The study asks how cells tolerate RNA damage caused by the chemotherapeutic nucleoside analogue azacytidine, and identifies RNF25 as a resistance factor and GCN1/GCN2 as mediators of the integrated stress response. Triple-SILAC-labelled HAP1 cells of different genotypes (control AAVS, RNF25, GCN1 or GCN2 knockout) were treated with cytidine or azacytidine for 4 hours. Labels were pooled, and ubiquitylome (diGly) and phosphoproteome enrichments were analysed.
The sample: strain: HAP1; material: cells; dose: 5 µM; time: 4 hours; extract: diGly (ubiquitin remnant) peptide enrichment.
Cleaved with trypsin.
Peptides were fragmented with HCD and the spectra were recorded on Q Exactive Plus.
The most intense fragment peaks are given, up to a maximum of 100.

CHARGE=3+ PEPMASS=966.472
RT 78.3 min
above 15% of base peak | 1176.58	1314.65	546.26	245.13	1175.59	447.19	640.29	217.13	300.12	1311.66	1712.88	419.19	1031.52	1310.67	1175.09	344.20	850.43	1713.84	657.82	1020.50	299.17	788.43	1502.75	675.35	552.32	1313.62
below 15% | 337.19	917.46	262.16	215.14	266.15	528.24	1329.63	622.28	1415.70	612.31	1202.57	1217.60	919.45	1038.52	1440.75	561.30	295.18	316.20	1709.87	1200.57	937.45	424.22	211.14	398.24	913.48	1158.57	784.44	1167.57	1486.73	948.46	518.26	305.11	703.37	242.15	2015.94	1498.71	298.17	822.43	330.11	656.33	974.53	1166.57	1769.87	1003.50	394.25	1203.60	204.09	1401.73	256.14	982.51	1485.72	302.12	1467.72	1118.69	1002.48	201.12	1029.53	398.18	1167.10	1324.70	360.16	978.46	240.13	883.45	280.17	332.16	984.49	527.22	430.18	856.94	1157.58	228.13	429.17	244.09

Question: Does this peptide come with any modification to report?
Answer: Yes, the following: a heavy SILAC label on R27.

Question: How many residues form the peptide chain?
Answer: It has 27 residues.

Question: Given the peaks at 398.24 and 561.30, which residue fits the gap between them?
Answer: The observed gap, 163.06, agrees with the residue mass of tyrosine (Y), 163.06.

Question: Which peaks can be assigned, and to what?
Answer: 242.15 [y(2) +GR[Label:13C(6)15N(4)]], 299.17 [y(3) +G], 398.24 [y(4) +V], 561.30 [y(5) +Y], 675.35 [y(6) +N], 788.43 [y(7) +L], 1031.52 [y(9) +NE], 1217.60 [y(10) +W], 1314.65 [y(11) +P], 657.82 [y(11)²⁺], 1415.70 [y(12) +T], 1712.88 [y(15) +PLS], 856.94 [y(15)²⁺], 1176.58 [y(22)²⁺], 300.12 [b(3) +SDP], 447.19 [b(4) +F], 546.26 [b(5) +V], 1200.57 [y(10)-NH3], 1167.57 [y(22)-H2O²⁺], 429.17 [b(4)-H2O], 419.19 [a(4)], 518.26 [a(5)], 240.13 [int PAA], 266.15 [int PPA], 280.17 [int PLS-H2O], 298.17 [int PLS], 337.19 [int PPAA], 344.20 [int PFV], 360.16 [int DPF], 398.18 [int PWN], 424.22 [int PPAAS], 430.18 [int WNE]

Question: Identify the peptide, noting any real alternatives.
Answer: SDPFVPPAASSEPLSTPWNELNYVGGR[Label:13C(6)15N(4)] (firm)

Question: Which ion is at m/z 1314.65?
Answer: m/z 1314.65, ion y(11), the last 11 residues (PWNELNYVGGR), charge 1+.